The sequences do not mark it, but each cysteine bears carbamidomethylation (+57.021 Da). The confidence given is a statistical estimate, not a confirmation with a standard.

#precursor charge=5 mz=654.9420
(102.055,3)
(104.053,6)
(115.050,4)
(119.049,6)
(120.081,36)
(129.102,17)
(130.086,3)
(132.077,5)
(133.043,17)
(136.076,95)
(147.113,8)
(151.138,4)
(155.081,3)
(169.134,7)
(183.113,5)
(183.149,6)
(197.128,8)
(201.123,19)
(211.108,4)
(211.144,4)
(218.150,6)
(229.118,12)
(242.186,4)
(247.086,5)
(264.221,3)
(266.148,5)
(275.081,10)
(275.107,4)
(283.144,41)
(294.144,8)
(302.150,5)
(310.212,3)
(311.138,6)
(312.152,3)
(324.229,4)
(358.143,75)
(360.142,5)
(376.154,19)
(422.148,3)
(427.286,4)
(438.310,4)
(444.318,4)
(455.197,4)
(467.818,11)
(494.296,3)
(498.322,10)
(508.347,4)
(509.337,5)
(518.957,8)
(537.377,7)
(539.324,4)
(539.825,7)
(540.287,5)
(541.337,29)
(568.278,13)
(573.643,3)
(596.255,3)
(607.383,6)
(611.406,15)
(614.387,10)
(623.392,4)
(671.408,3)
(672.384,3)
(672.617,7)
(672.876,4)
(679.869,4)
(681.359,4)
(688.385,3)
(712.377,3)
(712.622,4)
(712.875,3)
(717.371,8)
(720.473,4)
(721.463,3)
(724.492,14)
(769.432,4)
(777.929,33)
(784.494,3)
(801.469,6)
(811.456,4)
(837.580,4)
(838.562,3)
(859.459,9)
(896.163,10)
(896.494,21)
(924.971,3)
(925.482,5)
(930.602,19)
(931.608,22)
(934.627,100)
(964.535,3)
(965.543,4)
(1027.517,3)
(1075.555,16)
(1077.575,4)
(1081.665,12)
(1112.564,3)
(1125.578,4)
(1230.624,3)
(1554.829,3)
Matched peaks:
y1 +K 147.113
y2 +A 218.150
y4 +IL 444.318
y6 +ED 688.385
y7 +L 801.469
y8 +Y 964.535
y10 +EH 1230.624
y11++ +K 679.869
y13 +PV 1554.829
y13++ 777.929
y13+++ 518.957
y14++ +Y 859.459
y15++ +M 924.971
y18++ +PGF 1075.555
y18+++ 717.371
y23+++ 896.163
b2 +YF 311.138
y1-H2O 129.102
y1-NH3 130.086
y2-NH3 201.123
y4-NH3 427.286
y5-H2O 541.337
a2 283.144
int. GGC 275.081
int. PGF 302.150
int. PVI 310.212
int. FGGC 422.148
int. PVIK 438.310
int. PVIKV 537.377
int. PGFMY 596.255
immonium E 102.055
immonium M 104.053
immonium F 120.081
immonium C(cam) 133.043
immonium Y 136.076
y23+++ isotope 896.494
y8 isotope 965.543
Peptide call: YFGGCPVIKVPGFMYPVKEHYLEDILAK (confidence 99%)
Modifications: only the fixed ones | Chemical formula: C156H232N34O39S2 | Calculated monoisotopic mass: 3269.6657 Da | Precursor mass error: +2.4 ppm | Bond coverage: 14 of 27 | Protein's organism: Homo sapiens | Precursor neutral mass: 3269.674 Da | Order not fixed by the main ion series: Y1-F2, G3-C5, P6-V10, P11-F13, P16-V17, E19-H20, E23-D24

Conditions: Origin (species): Homo sapiens. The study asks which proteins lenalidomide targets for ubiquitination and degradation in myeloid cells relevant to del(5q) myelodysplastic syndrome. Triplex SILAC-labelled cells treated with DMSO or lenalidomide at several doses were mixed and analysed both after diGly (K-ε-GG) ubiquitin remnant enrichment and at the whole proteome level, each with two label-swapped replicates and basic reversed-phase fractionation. Sample details: extract: whole proteome; method: triplex SILAC (light/medium/heavy), basic reversed-phase fractionation, Q Exactive; silac mix: light DMSO, medium lenalidomide 1 uM, heavy lenalidomide 10 uM; fraction: 09. Protein cleavage by trypsin. Fragmentation mode: HCD.